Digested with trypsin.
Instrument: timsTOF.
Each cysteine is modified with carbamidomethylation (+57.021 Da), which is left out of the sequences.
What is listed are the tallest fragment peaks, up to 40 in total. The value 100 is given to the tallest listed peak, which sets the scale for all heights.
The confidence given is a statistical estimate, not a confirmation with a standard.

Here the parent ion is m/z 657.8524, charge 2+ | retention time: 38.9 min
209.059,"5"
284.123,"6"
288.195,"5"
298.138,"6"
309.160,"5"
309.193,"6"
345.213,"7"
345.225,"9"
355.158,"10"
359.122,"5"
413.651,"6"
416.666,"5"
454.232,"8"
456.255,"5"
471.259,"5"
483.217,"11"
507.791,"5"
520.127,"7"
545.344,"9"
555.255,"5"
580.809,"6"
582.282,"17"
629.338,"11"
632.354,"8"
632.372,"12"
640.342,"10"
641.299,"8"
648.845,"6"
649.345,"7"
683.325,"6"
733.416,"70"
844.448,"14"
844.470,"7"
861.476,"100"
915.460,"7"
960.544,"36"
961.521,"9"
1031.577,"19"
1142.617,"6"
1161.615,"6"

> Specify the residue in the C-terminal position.
Residue: arginine (R).

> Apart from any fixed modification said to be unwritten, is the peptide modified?
No modification to report.

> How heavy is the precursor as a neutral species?
The value is 1313.690 Da, the product of (m/z − 1.00728) and 2.

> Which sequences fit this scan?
{"GPEAVQTSSLGLR": "99%"}

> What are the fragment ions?
861.48 y8, 733.42 y7, 960.54 y9, 1031.58 y10, 582.28 b6, 844.45 y8-17, 632.37 y6, 629.34 y12^2, 355.16 b4, 345.23 y3, 545.34 y5, 454.23 b5, 649.35 p-17^2, 648.85 p-18^2, 298.14 internal PEA, 284.12 b3, 580.81 y11^2, 683.33 b7, 1142.62 y11-18, 507.79 y10-17^2

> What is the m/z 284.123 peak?
Ion: b3. m/z: 284.123. Corresponds to the first 3 residues (GPE), charge 1+.

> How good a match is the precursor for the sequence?
From the calculated m/z, 657.8542, an error of -2.8 ppm follows.

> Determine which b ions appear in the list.
b3, b4, b5, b6 and b7.

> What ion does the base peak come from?
The ion y8 gives the peak at m/z 861.476; it corresponds to the last 8 residues (QTSSLGLR), charge 1+.